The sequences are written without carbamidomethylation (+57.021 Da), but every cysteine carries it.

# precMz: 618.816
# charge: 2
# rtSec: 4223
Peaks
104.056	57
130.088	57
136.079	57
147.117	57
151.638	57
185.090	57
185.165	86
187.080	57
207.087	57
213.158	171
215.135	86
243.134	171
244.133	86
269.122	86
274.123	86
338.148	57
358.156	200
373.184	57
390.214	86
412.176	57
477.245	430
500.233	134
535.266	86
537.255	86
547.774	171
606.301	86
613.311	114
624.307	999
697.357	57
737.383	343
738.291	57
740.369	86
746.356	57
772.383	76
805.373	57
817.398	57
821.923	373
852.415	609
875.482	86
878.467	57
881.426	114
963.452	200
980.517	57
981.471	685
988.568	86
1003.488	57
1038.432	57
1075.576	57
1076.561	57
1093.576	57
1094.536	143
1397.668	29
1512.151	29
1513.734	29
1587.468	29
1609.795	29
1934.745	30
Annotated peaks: {"y3 +SQR": 390.214, "y4 +S": 477.245, "y5 +F": 624.307, "y6 +I": 737.383, "y7 +D": 852.415, "y8 +E": 981.471, "y9 +L": 1094.536, "y9++": 547.774, "b5": 500.233, "b6 +I": 613.311, "y3-NH3": 373.184, "y5-H2O": 606.301, "y8-H2O": 963.452, "internal LE": 243.134, "internal LED": 358.156}
Candidates:
#1 AALEDIFSSQR | 99%
PTMs: none
Calculated monoisotopic mass: 1235.6146 Da
Bond coverage: 7 of 10

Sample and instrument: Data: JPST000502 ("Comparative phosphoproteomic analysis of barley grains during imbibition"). Experimental condition: organism: Hordeum vulgare; strain: Golden Promise; material: embryo; extract: phosphopeptide enrichment (HAMMOC, titania). Protein cleavage by trypsin. Instrument = TripleTOF 5600.